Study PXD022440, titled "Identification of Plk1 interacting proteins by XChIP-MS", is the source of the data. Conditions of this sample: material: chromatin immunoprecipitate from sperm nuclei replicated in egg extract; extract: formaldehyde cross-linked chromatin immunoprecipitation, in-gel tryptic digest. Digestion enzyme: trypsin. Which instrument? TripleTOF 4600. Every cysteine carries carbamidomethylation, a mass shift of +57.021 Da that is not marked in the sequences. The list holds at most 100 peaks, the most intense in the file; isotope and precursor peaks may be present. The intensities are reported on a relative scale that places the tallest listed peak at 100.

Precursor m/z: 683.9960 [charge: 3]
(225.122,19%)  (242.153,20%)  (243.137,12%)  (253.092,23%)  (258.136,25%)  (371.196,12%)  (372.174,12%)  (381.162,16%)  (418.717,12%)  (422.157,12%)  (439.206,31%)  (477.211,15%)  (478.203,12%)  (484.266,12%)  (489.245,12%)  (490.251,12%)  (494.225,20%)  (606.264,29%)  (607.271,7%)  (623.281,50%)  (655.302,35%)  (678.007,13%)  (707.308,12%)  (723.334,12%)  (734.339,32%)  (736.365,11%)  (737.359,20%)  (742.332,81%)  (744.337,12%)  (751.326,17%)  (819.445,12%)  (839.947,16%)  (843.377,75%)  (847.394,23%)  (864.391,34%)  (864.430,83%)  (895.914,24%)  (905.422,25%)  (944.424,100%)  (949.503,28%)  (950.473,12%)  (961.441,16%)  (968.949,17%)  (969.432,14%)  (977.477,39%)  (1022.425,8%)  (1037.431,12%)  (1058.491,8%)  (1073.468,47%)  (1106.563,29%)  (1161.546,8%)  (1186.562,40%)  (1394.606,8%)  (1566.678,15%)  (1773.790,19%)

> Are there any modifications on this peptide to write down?
No reportable modification.

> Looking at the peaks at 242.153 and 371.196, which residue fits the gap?
Measured gap 129.043 versus residue mass 129.043: a match to glutamate (E).

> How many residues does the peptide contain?
Number of residues: 17.

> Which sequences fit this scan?
IQEIHDQLETTSSEYEK
Estimated confidence: 0.99

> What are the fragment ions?
944.42  y8
864.43  b7
742.33  y6
843.38  y7
1073.47  y9
1186.56  y10
655.30  y5
1106.56  b9
895.91  y15-H2O++
847.39  b7-NH3
242.15  b2
225.12  b2-NH3
968.95  y16++
1566.68  y13
678.01  prec-H2O+++
243.14  int EI
371.20  b3
422.16  int EYE
736.37  b6

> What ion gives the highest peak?
The signal at m/z 944.424 is annotated y8: the last 8 residues (TTSSEYEK), charge 1+.

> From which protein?
60 kDa heat shock protein, mitochondrial (hspd1.S, Q6IP60), residues 371 to 387 (shared; other genes: 1).

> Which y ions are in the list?
y5, y6, y7, y8, y9, y10, y13 and y16.